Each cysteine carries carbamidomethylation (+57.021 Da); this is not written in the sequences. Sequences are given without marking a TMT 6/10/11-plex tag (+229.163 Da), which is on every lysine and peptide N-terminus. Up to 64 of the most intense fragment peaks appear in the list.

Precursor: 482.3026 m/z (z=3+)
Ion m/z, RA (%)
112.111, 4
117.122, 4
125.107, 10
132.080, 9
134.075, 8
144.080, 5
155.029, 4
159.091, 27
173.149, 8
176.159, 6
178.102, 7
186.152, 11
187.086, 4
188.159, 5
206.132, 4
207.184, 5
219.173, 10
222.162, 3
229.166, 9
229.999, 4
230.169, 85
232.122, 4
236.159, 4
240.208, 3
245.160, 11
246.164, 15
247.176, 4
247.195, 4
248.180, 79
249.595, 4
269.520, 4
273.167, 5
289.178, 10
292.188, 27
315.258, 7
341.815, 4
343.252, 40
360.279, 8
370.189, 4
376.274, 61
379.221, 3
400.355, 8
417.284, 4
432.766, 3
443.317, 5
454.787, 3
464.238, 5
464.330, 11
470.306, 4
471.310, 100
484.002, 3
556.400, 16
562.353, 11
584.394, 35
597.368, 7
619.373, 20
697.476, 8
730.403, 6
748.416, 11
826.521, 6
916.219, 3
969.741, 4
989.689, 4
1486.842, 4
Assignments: y1 (376.274), y2 (562.353), y3 (619.373), y4 (748.416), b1 (343.252), b2 (471.310), b3 (584.394), b4 (697.476), b5 (826.521), y2-NH3(2+) (273.167), y4-H2O (730.403), a1 (315.258), a2 (443.317), a3 (556.400), immonium W (159.091), cleaved tag (230.169)
Top candidate: IQILEGWK
Reliability: confident, 99%
Modifications: only the fixed ones
Calculated mass: 1443.8855 Da
Bonds covered: 7 of 7
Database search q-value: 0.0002
From protein: NAD(P)H dehydrogenase [quinone] 1 (NQO1, P15559)
Residues: 202-209
Precursor neutral mass: 1443.886 Da
Order taken from the database: none

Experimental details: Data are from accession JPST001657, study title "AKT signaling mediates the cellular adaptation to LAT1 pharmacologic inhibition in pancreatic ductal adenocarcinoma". Species: Homo sapiens. Peptides were generated by digestion with trypsin. The instrument in this experiment was Q Exactive.